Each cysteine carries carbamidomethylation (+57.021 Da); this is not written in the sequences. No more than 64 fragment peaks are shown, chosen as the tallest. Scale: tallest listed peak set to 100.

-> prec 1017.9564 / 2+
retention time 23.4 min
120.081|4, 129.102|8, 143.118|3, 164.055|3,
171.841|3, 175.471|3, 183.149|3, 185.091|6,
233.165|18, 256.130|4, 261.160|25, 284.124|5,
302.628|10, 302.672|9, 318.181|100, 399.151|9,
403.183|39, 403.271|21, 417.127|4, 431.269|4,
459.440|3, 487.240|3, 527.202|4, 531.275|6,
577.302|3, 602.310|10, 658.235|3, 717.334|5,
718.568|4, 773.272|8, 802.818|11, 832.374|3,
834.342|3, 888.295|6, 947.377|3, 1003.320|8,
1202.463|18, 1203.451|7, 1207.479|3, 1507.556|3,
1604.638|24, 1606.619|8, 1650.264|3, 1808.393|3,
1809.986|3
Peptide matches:
1. IFGLPGEDQMDDDAKPSAE: secure, 99%
Monoisotopic mass: 2033.8888 Da; Mass error: +4.6 ppm; Explained intensity: 70%; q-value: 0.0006; Organism: Brachypodium distachyon; Observed mass: 2033.898 Da
Peak identities: 120.081 is imm(F) | 185.091 is internal-PS | 233.165 is a2 | 256.130 is internal-PSA | 261.160 is b2 | 284.124 is internal-PGE | 318.181 is b3 | 399.151 is internal-PGED | 403.183 is y4 | 403.271 is a4 | 417.127 is internal-DDDA | 431.269 is b4 | 531.275 is y5 | 602.310 is y6 | 717.334 is y7 | 802.818 is y15 2+ | 832.374 is y8 | 947.377 is y9 | 1507.556 is y14 | 1604.638 is y15

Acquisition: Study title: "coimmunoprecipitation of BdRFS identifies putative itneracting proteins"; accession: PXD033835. Sample origin: Brachypodium distachyon. The sample: material: leaf; health: healthy; extract: co-immunoprecipitation eluate, in-gel trypsin digest. The proteins were cleaved with trypsin. Fragmentation by HCD; spectra measured on Q Exactive HF.